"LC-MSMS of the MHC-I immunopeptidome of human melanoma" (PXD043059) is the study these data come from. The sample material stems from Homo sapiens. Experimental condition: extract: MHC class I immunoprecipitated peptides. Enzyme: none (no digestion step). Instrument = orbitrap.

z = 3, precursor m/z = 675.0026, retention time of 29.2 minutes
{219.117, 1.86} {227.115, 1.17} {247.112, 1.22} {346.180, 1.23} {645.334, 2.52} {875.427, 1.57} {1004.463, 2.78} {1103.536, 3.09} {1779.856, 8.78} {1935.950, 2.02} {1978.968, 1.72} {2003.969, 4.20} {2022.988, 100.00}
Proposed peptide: SRPSSSRSYVTTSTRTYS [tentative]
Precursor neutral mass: 2021.986 Da
What each peak is: 2022.988 is precursor | 1779.856 is y16 | 1935.950 is y17 | 227.115 is b2-NH3
Further peaks fit a co-eluting peptide: M[Oxidation]VVETEPSSAQR, charge 2, m/z 675.32; its peaks: 247.112 is b2 | 346.180 is b3 | 645.334 is y6 | 875.427 is y8 | 1004.463 is y9 | 1103.536 is y10